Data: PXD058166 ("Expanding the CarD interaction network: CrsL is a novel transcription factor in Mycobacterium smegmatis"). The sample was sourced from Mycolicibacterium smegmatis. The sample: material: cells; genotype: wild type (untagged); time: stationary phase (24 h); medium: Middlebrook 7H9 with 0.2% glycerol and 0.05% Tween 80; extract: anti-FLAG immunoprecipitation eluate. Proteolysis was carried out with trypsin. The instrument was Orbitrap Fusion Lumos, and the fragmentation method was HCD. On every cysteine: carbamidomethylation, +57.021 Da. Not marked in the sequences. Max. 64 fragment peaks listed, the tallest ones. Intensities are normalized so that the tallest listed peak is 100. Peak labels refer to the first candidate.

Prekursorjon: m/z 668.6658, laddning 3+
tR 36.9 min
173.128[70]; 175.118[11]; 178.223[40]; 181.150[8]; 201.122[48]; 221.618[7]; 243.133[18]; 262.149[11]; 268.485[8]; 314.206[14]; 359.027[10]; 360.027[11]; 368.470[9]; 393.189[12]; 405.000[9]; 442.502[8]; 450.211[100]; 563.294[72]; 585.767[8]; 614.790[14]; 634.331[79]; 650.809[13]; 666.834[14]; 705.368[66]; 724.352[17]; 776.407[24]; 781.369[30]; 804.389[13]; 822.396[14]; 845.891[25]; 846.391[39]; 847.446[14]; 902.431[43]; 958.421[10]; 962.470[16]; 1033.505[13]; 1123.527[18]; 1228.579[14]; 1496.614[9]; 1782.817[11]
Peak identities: [(175.12, "y1"), (262.15, "y2"), (393.19, "y3"), (450.21, "y4"), (563.29, "y5"), (634.33, "y6"), (705.37, "y7"), (776.41, "y8"), (847.45, "y9"), (962.47, "y10"), (1033.51, "y11"), (666.83, "y14++"), (724.35, "y15++"), (781.37, "y16++"), (845.89, "y17++"), (902.43, "y18++"), (201.12, "b2"), (314.21, "b3"), (1228.58, "b12"), (614.79, "b12++"), (173.13, "a2"), (243.13, "internal LE"), (846.39, "y17++ 13C")]
Top candidate: SLLENDGNKADAAAALGMSR
P(correct): 99%
Other candidates: none found
Molecular formula: C81H138N26O31S; Monoisotopic mass: 2002.9742 Da; Share of listed intensity explained: 79%; Bonds covered: 16 of 19; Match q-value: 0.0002; From protein: Propane 2-monooxygenase operon transcriptional activator MimR (mimR, A0QTU7); Position in protein: 551-570; Organism: Mycolicibacterium smegmatis; Measured neutral mass: 2002.976 Da; Residues the ladder does not order: S1-L2, G7-K9